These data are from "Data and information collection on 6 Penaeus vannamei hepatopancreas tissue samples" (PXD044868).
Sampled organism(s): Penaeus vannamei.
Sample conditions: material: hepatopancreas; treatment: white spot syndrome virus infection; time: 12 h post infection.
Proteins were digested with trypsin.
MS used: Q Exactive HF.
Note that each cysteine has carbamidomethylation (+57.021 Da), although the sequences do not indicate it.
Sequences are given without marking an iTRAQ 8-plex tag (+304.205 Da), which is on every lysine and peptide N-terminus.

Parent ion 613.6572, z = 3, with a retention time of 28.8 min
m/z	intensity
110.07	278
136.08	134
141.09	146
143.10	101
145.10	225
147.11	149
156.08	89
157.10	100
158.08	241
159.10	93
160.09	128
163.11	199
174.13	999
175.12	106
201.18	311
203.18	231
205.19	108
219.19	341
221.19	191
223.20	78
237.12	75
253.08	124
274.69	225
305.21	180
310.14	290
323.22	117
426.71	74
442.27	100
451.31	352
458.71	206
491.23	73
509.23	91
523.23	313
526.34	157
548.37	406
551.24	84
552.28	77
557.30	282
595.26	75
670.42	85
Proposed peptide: HDPM(ox)DEVFPK (secure, 99%)
PTMs: oxidation on M4
Molecular formula: C68[13C]14H127N19[15N]2O24S
Error: +0.2 ppm
Intensity explained: 31%
Backbone bonds with an ion: 6 of 9
Measured neutral mass: 1837.950 Da
Order not fixed by the main ion series: P3-D5, V7-F8
Labelled peaks:
imm. H	110.07
y2++	274.69
cleaved tag	305.21
b1	442.27
y1	451.31
b5++	458.71
b6++	523.23
y2	548.37
b2	557.30